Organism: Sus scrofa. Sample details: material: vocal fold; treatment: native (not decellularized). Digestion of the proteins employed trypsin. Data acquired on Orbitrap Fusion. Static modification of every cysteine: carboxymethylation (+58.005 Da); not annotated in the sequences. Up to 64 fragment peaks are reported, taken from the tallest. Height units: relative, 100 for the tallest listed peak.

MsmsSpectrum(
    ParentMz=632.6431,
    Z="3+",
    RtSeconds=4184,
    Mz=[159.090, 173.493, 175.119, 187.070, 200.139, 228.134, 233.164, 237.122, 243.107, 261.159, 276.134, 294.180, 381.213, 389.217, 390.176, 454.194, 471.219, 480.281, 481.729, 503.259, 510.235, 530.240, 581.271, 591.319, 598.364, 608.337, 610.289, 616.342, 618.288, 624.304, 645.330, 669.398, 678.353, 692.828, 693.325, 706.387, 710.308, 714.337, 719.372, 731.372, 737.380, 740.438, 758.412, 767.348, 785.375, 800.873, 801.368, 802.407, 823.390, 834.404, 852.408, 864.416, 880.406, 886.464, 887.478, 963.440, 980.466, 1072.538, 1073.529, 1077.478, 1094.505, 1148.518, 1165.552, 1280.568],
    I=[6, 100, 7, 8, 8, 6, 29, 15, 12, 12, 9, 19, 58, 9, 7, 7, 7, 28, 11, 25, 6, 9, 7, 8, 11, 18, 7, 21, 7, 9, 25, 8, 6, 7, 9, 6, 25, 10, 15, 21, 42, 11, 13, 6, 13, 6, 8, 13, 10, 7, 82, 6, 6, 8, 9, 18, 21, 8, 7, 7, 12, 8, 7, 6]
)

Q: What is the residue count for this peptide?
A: It has 16 residues.

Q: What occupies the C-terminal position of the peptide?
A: The residue is lysine (K).

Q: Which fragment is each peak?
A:
- 294.18: y2 +FK
- 381.21: y3 +S
- 480.28: y4 +V
- 608.34: y5 +Q
- 737.38: y6 +E
- 852.41: y7 +D
- 980.47: y8 +Q
- 1094.51: y9 +N
- 1165.55: y10 +A
- 1280.57: y11 +D
- 261.16: b2 +IF
- 389.22: b3 +Q
- 503.26: b4 +N
- 616.34: b5 +L
- 731.37: b6 +D
- 802.41: b7 +A
- 719.37: y6-H2O
- 834.40: y7-H2O
- 963.44: y8-NH3
- 481.73: y8-H2O++
- 1077.48: y9-NH3
- 1148.52: y10-NH3
- 714.34: b6-NH3
- 785.38: b7-NH3
- 233.16: a2
- 187.07: internal DA
- 200.14: internal NL-CO
- 228.13: internal NL
- 243.11: internal QN
- 276.13: internal FQ
- 390.18: internal FQN
- 471.22: internal QNLD

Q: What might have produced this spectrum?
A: IFQNLDANQDEQVSFK (confidence 0.99)